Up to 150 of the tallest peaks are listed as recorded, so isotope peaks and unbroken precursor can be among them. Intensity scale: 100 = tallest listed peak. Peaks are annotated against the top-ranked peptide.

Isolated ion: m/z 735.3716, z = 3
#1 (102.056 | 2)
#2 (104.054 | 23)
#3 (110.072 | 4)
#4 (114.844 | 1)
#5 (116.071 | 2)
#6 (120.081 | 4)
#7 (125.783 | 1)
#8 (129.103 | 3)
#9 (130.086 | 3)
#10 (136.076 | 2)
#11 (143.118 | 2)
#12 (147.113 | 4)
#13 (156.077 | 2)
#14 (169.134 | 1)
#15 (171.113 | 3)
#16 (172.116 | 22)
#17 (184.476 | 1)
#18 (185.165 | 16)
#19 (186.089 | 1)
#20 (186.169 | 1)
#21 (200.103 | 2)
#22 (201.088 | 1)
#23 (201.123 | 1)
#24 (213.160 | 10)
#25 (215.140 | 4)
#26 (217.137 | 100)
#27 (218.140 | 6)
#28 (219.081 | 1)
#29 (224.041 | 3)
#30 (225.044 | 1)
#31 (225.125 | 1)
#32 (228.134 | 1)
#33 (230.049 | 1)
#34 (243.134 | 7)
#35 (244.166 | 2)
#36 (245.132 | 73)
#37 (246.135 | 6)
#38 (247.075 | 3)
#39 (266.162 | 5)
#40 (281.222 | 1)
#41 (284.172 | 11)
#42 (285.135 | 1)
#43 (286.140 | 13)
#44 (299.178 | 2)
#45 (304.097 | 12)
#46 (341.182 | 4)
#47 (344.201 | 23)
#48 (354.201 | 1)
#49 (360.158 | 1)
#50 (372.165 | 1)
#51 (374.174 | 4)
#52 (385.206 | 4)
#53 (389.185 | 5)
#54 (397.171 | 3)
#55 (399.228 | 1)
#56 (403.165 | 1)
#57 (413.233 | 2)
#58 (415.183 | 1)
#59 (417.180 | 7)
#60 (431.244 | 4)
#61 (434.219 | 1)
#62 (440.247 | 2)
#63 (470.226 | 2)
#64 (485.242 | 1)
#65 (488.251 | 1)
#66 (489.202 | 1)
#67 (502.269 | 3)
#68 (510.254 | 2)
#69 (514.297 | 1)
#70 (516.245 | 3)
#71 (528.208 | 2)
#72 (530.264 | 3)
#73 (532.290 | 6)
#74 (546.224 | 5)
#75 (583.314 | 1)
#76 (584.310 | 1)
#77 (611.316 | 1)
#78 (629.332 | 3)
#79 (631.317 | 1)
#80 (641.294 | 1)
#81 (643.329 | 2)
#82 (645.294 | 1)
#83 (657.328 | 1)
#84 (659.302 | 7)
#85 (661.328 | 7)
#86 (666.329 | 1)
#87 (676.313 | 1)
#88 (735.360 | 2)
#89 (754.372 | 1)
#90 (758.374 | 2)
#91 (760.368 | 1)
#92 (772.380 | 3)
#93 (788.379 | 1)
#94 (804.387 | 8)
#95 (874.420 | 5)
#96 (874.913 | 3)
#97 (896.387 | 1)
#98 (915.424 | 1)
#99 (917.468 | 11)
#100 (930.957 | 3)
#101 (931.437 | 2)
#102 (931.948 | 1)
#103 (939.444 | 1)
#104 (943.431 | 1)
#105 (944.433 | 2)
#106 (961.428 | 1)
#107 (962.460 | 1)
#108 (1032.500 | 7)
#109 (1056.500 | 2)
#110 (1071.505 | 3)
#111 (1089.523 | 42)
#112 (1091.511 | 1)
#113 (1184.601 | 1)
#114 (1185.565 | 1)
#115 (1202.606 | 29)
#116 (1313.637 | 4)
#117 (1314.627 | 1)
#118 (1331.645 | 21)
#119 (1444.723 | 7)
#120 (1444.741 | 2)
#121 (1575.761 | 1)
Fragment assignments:
102.056	immonium E
104.054	immonium M
110.072	immonium H
120.081	immonium F
129.103	y1-H2O
130.086	y1-NH3
143.118	internal LG-CO
147.113	y1
171.113	internal LG
185.165	internal LV-CO
186.169	internal LV-CO 13C
213.160	internal LV
215.140	internal LE-CO
217.137	a2
218.140	a2 13C
219.081	internal DM-CO
225.125	internal LE-H2O
243.134	internal LE
245.132	b2
246.135	b2 13C
247.075	internal DM
266.162	y2-H2O
284.172	y2
285.135	internal FH
286.140	internal LGD
304.097	internal GDM
344.201	b3
360.158	internal DML
374.174	internal MLE
385.206	internal VLGD
413.233	y3-H2O
415.183	internal ELGD
417.180	internal LGDM
431.244	y3
489.202	internal DMLE
514.297	b5
532.290	y4
611.316	b6-H2O
629.332	b6
643.329	y5-H2O
657.328	y11-H2O 2+
661.328	y5
666.329	y11 2+
760.368	b7
788.379	y13 2+
804.387	y6
874.420	y15 2+
917.468	y7
930.957	y16 2+
1032.500	y8
1071.505	y9-H2O
1089.523	y9
1184.601	y10-H2O
1185.565	y10-NH3
1202.606	y10
1313.637	y11-H2O
1331.645	y11
1444.741	y12
1575.761	y13
Best match: MLVLGDMLELGDLE(+14.02)ETFHK [good, 85%]; else other [speculative, 15%]
PTMs: methylation on E14 | Calculated mass: 2203.0905 Da | Precursor mass error: +1.1 ppm | Cleavages seen: 17 of 18 | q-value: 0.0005 | Protein's organism: Bacillus subtilis | Measured neutral mass: 2203.093 Da | Stretches of unproven order: M1-L2

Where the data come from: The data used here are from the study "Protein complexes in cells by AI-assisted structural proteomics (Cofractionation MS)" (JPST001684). The biological source of the sample is Bacillus subtilis subsp. subtilis str. 168. The sample: strain: 168. Protein cleavage by trypsin. MS instrument: Q Exactive.